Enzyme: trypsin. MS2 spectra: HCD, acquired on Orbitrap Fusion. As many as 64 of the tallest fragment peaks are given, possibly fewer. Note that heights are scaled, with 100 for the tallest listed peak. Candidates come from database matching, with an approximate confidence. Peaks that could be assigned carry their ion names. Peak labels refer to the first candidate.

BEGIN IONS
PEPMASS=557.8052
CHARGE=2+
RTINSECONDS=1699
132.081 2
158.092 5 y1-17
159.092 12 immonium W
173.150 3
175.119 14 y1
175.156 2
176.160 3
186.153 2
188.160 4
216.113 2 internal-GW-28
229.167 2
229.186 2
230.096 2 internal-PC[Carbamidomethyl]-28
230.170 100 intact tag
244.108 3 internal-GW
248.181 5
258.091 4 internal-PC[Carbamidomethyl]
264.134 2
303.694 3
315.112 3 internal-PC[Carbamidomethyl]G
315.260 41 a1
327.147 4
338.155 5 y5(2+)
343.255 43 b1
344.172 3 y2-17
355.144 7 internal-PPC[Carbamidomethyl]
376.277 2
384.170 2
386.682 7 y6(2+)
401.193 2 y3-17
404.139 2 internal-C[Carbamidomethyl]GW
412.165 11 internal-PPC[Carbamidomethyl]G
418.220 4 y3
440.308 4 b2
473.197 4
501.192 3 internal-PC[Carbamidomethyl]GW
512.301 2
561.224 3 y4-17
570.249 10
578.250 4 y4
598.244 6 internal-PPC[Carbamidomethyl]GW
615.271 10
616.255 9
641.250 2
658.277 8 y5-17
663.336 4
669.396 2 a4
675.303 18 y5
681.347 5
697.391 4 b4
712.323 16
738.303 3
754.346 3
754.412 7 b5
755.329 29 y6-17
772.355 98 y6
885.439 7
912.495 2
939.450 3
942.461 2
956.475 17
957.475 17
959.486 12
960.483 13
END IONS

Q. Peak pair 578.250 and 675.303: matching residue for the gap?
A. A difference of 97.053 is observed; it matches proline (P), residue mass 97.053.

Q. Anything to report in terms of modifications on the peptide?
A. Yes. On the peptide: a TMT 6/10/11-plex tag on the N-terminus and carbamidomethylation on C4.

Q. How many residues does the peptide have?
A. 7 amino acid residues.

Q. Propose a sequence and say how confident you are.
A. [TMT6plex]-IPPC[Carbamidomethyl]GWR (almost certain)

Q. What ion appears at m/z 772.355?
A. m/z 772.355 corresponds to y6, i.e. the last 6 residues (PPCGWR), charge 1+.

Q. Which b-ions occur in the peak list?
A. b1, b2, b4 and b5.

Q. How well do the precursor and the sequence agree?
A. By calculation the m/z is 557.8051, which means an error of +0.2 ppm.